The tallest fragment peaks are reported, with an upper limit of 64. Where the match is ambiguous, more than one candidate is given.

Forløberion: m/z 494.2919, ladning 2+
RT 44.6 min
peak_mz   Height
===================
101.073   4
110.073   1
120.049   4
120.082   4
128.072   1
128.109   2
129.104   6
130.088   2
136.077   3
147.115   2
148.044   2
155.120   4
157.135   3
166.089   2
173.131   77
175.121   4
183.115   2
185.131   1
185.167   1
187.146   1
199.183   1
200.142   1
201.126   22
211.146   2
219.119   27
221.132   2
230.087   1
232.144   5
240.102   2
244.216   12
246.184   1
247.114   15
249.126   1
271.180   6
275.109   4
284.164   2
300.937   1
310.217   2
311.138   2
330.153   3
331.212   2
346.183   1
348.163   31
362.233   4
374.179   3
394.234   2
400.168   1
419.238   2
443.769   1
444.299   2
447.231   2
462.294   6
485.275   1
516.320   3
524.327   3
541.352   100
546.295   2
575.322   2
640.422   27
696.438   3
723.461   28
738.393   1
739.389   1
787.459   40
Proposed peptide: TVM[Oxidation]VPLVGR [almost certain, 99%]
Mods: oxidation on M3
Chemical formula: C43H78N12O12S
Monoisotopic mass: 986.5583 Da
Mass error: +11.1 ppm
Share of listed intensity explained: 82%
Order not fixed by the main ion series: none
Fragment annotation:
m/z 173.131: a2
m/z 175.121: y1
m/z 183.115: b2-18
m/z 201.126: b2
m/z 211.146: int PL
m/z 219.119: int VM[Oxidation]-28
m/z 232.144: y2
m/z 247.114: int VM[Oxidation]
m/z 271.180: y5(2+)
m/z 284.164: b3-64
m/z 310.217: int VPL
m/z 330.153: b3-18
m/z 331.212: y3
m/z 346.183: int VM[Oxidation]V
m/z 348.163: b3
m/z 362.233: y7-64(2+)
m/z 394.234: y7(2+)
m/z 419.238: a4
m/z 443.769: y8(2+)
m/z 444.299: y4
m/z 447.231: b4
m/z 462.294: p-64(2+)
m/z 524.327: y5-17
m/z 541.352: y5
m/z 640.422: y6
m/z 723.461: y7-64
m/z 787.459: y7

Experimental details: Conditions of this sample: material: bacterial cells; medium: meat simulation medium; time: exponential growth phase. Proteins were subjected to digestion with trypsin. Peptides were fragmented with HCD and the spectra were recorded on Q Exactive HF-X.